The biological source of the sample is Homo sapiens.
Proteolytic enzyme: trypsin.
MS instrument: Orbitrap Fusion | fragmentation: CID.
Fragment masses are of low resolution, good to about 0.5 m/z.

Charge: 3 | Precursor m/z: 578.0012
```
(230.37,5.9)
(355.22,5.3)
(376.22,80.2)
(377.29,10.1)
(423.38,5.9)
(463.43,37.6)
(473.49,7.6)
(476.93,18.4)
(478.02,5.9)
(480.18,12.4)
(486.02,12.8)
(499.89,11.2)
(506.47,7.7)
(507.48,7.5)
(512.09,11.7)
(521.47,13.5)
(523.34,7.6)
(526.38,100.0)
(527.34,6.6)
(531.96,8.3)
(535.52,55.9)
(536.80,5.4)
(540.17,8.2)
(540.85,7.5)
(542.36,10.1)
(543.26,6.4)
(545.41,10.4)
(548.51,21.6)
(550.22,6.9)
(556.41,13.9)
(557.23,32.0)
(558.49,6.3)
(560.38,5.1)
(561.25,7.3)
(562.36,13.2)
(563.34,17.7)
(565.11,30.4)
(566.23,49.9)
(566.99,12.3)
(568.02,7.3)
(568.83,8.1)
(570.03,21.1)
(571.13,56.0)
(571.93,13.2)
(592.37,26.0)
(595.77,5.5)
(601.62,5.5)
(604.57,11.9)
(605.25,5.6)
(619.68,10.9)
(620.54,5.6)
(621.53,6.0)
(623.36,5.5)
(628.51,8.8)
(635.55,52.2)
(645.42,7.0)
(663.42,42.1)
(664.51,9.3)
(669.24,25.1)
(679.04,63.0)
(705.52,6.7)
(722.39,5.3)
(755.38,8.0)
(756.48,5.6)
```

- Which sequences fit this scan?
  [TMT6plex]-LSPEVQSVAESK[TMT6plex] (99%)

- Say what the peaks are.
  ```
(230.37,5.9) [unknown]
(355.22,5.3) [unknown]
(376.22,80.2) [y1]
(377.29,10.1) [y1+i]
(423.38,5.9) [unknown]
(463.43,37.6) [y2]
(473.49,7.6) [unknown]
(476.93,18.4) [b7-H2O²⁺]
(478.02,5.9) [unknown]
(480.18,12.4) [unknown]
(486.02,12.8) [b7²⁺]
(499.89,11.2) [unknown]
(506.47,7.7) [unknown]
(507.48,7.5) [unknown]
(512.09,11.7) [unknown]
(521.47,13.5) [unknown]
(523.34,7.6) [unknown]
(526.38,100.0) [b8-H2O²⁺]
(527.34,6.6) [unknown]
(531.96,8.3) [unknown]
(535.52,55.9) [b8²⁺]
(536.80,5.4) [unknown]
(540.17,8.2) [unknown]
(540.85,7.5) [unknown]
(542.36,10.1) [unknown]
(543.26,6.4) [unknown]
(545.41,10.4) [unknown]
(548.51,21.6) [unknown]
(550.22,6.9) [unknown]
(556.41,13.9) [unknown]
(557.23,32.0) [unknown]
(558.49,6.3) [unknown]
(560.38,5.1) [unknown]
(561.25,7.3) [unknown]
(562.36,13.2) [unknown]
(563.34,17.7) [unknown]
(565.11,30.4) [unknown]
(566.23,49.9) [unknown]
(566.99,12.3) [unknown]
(568.02,7.3) [unknown]
(568.83,8.1) [unknown]
(570.03,21.1) [unknown]
(571.13,56.0) [b9²⁺]
(571.93,13.2) [unknown]
(592.37,26.0) [y3]
(595.77,5.5) [unknown]
(601.62,5.5) [unknown]
(604.57,11.9) [unknown]
(605.25,5.6) [unknown]
(619.68,10.9) [unknown]
(620.54,5.6) [unknown]
(621.53,6.0) [unknown]
(623.36,5.5) [unknown]
(628.51,8.8) [unknown]
(635.55,52.2) [b10²⁺]
(645.42,7.0) [y4-H2O]
(663.42,42.1) [y4]
(664.51,9.3) [y4+i]
(669.24,25.1) [unknown]
(679.04,63.0) [b11²⁺]
(705.52,6.7) [unknown]
(722.39,5.3) [unknown]
(755.38,8.0) [b5]
(756.48,5.6) [unknown]
```

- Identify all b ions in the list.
  b5, b7, b8, b9, b10 and b11.